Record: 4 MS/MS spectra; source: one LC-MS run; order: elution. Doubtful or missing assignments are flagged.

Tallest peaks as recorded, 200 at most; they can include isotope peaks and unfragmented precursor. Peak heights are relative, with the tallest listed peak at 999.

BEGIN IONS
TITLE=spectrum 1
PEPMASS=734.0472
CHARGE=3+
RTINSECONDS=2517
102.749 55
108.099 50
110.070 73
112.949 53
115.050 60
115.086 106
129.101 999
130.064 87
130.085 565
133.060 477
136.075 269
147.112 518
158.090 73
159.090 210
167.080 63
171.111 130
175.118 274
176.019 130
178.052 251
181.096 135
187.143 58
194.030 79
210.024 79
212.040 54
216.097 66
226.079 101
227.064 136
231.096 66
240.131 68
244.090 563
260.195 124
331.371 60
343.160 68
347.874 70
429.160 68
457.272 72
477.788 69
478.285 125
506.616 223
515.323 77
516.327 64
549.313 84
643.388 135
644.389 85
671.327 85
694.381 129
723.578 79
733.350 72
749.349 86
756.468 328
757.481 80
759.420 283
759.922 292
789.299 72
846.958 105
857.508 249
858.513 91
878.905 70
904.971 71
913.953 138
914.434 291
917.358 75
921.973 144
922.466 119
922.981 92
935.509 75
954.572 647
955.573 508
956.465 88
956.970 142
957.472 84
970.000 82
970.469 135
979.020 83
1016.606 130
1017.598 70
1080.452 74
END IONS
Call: DQINNLDERDVDRTAAIIK via the M+1 peak - 90%
Modified residues: none
Bonds covered: 5 of 18
Protein match: Signal recognition particle protein (ffh, O69874)
Annotated peaks:
y1-H2O	129.101
y1-NH3	130.085
b2	244.090
y1	147.112
y16²⁺	921.973
b2-NH3	227.064
b17²⁺	970.469
y2	260.195
y16²⁺+i	922.466
b2-H2O	226.079
y17-NH3²⁺	970.000
int. NLD	343.160
a2	216.097
y3²⁺	187.143

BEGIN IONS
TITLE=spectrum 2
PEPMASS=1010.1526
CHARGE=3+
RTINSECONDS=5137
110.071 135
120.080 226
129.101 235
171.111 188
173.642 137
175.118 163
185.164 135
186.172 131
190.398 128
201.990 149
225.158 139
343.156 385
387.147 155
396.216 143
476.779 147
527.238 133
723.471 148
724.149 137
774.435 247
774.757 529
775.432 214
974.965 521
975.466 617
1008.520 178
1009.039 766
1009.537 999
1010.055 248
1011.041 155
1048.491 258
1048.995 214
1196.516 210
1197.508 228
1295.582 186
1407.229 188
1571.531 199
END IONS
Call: AVDGVDFEVFPGESLGLVGESGC[Carbamidomethyl]GKSTTGR via the M+1 peak - 60% or something else - 40%
Annotated peaks:
y20²⁺+i	975.466
y20²⁺	974.965
b4	343.156
y21²⁺	1048.491
imm. F	120.080
y21²⁺+i	1048.995
y12	1196.516
b2	171.111
y13	1295.582
y1	175.118
int. DGVD	387.147

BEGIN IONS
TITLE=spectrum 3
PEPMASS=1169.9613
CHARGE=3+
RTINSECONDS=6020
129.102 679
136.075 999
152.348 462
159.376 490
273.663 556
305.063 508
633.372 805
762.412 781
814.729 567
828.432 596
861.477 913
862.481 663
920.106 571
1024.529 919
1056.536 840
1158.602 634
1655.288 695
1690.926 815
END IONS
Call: LLRGGDSEVEYGNLLTVPLDGGLLYVEPVYVR via the M+2 peak - 55% or something else - 45%
Annotated peaks:
imm. Y	136.075
y8	1024.529
y7	861.477
b10	1056.536
y5	633.372
y6	762.412
y7+i	862.481
b8	828.432

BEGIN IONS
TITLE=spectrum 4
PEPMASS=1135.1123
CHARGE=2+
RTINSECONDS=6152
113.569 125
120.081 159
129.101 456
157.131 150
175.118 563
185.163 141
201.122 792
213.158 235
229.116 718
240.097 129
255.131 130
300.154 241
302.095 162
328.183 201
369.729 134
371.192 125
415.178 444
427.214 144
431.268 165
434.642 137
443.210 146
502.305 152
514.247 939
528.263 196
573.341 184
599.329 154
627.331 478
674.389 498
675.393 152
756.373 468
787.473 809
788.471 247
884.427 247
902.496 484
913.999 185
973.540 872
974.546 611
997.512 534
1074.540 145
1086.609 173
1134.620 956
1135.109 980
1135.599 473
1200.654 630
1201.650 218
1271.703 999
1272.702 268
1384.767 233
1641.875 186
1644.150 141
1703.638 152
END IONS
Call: DLVDALEQLANIADLTAAQKR via the M+1 peak - 99%
Modified residues: none
Bonds covered: 18 of 20
Protein match: ATP synthase subunit delta (atpH, Q9K4D6)
Annotated peaks:
y12	1271.703
b5	514.247
y9	973.540
y7	787.473
a2	201.122
b2	229.116
y11	1200.654
y9+i	974.546
y1	175.118
b9	997.512
y6	674.389
y8	902.496
b6	627.331
b7	756.373
y12+i	1272.702
b8	884.427
y7+i	788.471
int. DAL	300.154
int. LV	213.158
y13	1384.767
y11+i	1201.650
b3	328.183
y15	1641.875
y5	573.341
y10	1086.609
y3	431.268
y6+i	675.393
y4	502.305
b4	443.210
int. LV-CO	185.163
int. LEQ	371.192

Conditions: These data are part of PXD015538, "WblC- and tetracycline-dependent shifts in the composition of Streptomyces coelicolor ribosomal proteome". The origin of the sample is Streptomyces coelicolor A3(2). Enzyme used for proteolysis: trypsin. The measurements used Q Exactive as the mass spectrometer and HCD for fragmentation.